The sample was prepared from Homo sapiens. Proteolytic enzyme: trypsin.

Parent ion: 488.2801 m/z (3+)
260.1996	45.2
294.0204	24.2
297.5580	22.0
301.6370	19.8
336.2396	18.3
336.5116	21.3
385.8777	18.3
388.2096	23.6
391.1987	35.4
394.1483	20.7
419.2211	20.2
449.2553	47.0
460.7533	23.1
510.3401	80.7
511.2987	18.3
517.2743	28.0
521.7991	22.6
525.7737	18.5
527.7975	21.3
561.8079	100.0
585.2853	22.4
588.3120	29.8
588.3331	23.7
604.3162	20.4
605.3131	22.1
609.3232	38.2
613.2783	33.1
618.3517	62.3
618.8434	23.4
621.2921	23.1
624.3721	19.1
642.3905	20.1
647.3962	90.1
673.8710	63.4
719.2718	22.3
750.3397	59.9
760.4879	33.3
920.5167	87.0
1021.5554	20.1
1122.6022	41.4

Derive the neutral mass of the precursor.
The m/z less the proton mass (1.00728), all multiplied by 3, is 1461.818 Da.

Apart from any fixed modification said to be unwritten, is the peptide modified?
Yes, the peptide bears carbamidomethylation on C6.

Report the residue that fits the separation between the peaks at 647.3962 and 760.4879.
The step is 113.0917; leucine or isoleucine (L/I) has residue mass 113.0841 and matches it.

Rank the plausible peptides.
VQLTTC[Carbamidomethyl]IHHIIK
Confidence: 0.99
Other candidates: none in contention

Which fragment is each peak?
260.20 [y2], 388.21 [int IHH], 460.75 [y7^2+], 510.34 [y4], 561.81 [y9^2+], 618.35 [y10^2+], 647.40 [y5], 673.87 [y11-17^2+], 760.49 [y6], 920.52 [y7], 1021.56 [y8], 1122.60 [y9]

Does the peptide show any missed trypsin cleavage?
None present.